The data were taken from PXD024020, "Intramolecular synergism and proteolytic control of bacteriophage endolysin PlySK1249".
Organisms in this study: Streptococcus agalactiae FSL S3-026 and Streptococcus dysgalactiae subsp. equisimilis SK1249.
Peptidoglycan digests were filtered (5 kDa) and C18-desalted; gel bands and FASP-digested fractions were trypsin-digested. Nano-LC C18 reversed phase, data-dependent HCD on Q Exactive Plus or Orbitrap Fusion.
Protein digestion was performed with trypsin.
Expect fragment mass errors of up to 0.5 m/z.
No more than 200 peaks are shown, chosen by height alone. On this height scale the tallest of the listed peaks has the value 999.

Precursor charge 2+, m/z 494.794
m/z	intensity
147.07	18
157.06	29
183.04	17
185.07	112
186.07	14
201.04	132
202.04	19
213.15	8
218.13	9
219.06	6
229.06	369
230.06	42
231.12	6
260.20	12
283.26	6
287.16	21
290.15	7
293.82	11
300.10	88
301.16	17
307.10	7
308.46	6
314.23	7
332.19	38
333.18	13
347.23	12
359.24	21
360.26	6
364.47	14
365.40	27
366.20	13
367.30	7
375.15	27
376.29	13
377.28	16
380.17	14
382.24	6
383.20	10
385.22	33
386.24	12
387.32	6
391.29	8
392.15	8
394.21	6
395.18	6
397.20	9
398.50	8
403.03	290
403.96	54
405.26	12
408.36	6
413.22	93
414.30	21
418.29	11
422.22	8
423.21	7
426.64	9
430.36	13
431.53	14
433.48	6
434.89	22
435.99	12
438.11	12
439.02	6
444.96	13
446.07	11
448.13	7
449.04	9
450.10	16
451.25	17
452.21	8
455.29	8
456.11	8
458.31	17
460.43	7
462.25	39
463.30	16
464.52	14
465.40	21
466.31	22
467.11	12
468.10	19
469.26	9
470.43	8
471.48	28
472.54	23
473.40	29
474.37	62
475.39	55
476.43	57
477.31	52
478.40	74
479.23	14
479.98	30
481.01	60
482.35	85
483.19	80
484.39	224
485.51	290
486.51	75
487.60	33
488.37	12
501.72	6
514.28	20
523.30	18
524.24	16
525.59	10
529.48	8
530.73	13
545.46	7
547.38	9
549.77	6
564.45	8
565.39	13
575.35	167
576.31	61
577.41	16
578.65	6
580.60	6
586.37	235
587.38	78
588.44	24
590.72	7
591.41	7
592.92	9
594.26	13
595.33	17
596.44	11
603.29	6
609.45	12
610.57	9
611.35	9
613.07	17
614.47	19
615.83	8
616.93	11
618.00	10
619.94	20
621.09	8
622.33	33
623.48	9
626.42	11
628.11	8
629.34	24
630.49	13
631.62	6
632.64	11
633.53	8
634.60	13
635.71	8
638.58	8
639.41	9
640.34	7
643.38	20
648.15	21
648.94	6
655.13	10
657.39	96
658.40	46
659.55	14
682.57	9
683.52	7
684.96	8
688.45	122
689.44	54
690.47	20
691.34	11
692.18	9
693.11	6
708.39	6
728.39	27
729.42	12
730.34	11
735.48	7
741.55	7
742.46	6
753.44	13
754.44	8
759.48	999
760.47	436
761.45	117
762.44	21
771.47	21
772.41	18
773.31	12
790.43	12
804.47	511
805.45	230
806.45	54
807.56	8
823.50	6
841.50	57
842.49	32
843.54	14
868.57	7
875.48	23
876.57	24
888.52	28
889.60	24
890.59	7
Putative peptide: IAFAPTGLAK
Match confidence: 99%
Matched intensity: 26% | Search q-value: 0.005 | Specificity: one end was not made by the enzyme
Peak labels:
m/z 586.37: y6
m/z 657.39: y7 +A
m/z 804.47: y8 +F
m/z 403.03: y8^2
m/z 875.48: y9 +A
m/z 185.07: b2 +IA
m/z 332.19: b3 +F
m/z 771.47: b8
m/z 842.49: b9 +A
m/z 201.04: y2-17
m/z 385.22: b4-18
m/z 482.35: b5-18
m/z 157.06: a2
m/z 375.15: a4
m/z 386.24: b4-18 isotope
m/z 587.38: y6 isotope
m/z 805.45: y8 isotope
m/z 843.54: b9 isotope